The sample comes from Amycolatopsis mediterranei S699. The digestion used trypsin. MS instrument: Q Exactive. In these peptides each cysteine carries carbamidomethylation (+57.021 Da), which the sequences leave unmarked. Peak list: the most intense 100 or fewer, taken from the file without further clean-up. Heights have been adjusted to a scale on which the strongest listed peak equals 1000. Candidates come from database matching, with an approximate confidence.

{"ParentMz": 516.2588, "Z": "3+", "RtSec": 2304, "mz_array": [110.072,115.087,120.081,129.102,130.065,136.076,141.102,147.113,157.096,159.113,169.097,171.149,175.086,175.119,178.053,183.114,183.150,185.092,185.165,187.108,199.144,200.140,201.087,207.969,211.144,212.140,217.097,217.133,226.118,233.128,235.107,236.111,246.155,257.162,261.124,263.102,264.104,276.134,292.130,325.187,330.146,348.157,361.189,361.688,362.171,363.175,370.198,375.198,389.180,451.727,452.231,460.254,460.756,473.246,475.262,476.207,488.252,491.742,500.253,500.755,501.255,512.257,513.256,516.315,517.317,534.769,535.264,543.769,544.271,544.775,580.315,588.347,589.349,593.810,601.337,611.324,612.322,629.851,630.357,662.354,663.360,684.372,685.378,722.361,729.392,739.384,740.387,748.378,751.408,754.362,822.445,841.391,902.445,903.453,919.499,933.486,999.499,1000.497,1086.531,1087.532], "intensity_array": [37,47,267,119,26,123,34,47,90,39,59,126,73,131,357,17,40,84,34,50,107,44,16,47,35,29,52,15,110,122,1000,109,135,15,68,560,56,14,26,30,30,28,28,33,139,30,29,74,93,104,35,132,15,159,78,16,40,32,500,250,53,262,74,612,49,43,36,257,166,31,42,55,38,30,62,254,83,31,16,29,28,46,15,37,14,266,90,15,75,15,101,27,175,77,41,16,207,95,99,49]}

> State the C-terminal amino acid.
Residue: arginine (R).

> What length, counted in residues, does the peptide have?
13 residues long.

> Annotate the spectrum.
175.119: y1 +R | 246.155: y2 +A | 375.198: y3 +E | 512.257: y4 +H | 611.324: y5 +V | 739.384: y6 +Q | 370.198: y6^2 | 902.445: y7 +Y | 451.727: y7^2 | 999.499: y8 +P | 500.253: y8^2 | 1086.531: y9 +S | 543.769: y9^2 | 263.102: b2 +DF | 362.171: b3 +V | 722.361: y6-NH3 | 361.189: y6-H2O^2 | 491.742: y8-NH3^2 | 534.769: y9-H2O^2 | 235.107: a2 | 157.096: internal-SP-CO | 159.113: internal-VS-CO | 169.097: internal-VS-H2O | 171.149: internal-VV-CO | 185.092: internal-SP | 187.108: internal-VS | 199.144: internal-VV | 201.087: internal-EA | 233.128: internal-PY-CO | 261.124: internal-PY | 292.130: internal-YQ | 330.146: internal-SPY-H2O | 348.157: internal-SPY | 389.180: internal-PYQ | 488.252: internal-PYQV | 110.072: imm H | 120.081: imm F | 136.076: imm Y | 236.111: a2+i | 264.104: b2+i | 363.175: b3+i | 452.231: y7^2+i | 500.755: y8^2+i | 501.255: y8^2+2i | 513.256: y4+i | 544.271: y9^2+i | 544.775: y9^2+2i | 612.322: y5+i | 740.387: y6+i | 903.453: y7+i | 1000.497: y8+i | 1087.532: y9+i

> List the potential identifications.
* DFVVSPYQVHEAR - 0.99